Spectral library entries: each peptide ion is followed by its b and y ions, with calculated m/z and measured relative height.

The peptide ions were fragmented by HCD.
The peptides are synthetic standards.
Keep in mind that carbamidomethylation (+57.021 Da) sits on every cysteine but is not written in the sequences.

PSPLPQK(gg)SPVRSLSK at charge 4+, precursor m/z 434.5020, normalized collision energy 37
147.113 | 0.430 [y1]
185.092 | 0.970 [b2]
234.145 | 0.440 [y2]
262.833 | 0.010 [y7(3+)]
282.145 | 0.320 [b3]
345.219 | 0.030 [y6(2+)]
347.229 | 0.030 [y3]
393.745 | 0.500 [y7(2+)]
395.229 | 0.930 [b4]
431.743 | 0.020 [b7(2+)]
434.261 | 0.120 [y4]
437.261 | 0.510 [y8(2+)]
447.593 | 0.160 [y11(3+)]
492.282 | 0.160 [b5]
558.330 | 0.190 [y9(2+)]
590.362 | 0.200 [y5]
620.340 | 0.040 [b6]
622.359 | 0.150 [y10(2+)]
670.886 | 0.440 [y11(2+)]
689.430 | 0.150 [y6]
751.428 | 0.040 [b13(2+)]
786.483 | 1.000 [y7]
873.515 | 0.730 [y8]
1115.653 | 0.200 [y9]
1243.712 | 0.040 [y10]

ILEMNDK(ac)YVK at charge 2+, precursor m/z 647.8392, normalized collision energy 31
147.113 | 0.110 [y1]
227.175 | 0.410 [b2]
246.181 | 0.050 [y2]
356.218 | 0.110 [b3]
409.245 | 0.090 [y3]
470.234 | 0.020 [y7(2+)]
579.350 | 0.120 [y4]
591.297 | 0.020 [y9(2+)]
694.377 | 0.070 [y5]
808.420 | 0.270 [y6]
939.460 | 0.470 [y7]
1068.503 | 1.000 [y8]
1181.587 | 0.240 [y9]

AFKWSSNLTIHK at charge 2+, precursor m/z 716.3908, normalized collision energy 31
147.113 | 0.180 [y1]
219.113 | 1.000 [b2]
284.172 | 0.650 [y2]
347.208 | 0.140 [b3]
397.256 | 0.120 [y3]
498.303 | 0.140 [y4]
533.287 | 0.350 [b4]
543.291 | 0.070 [y9(2+)]
607.338 | 0.470 [y10(2+)]
611.388 | 0.040 [y5]
620.319 | 0.070 [b5]
643.338 | 0.050 [b11(2+)]
680.872 | 0.050 [y11(2+)]
725.430 | 0.070 [y6]
812.462 | 0.210 [y7]
821.394 | 0.030 [b7]
899.495 | 0.700 [y8]
934.478 | 0.020 [b8]
1035.526 | 0.030 [b9]
1085.574 | 0.850 [y9]
1148.610 | 0.060 [b10]
1213.669 | 0.090 [y10]
1285.669 | 0.020 [b11]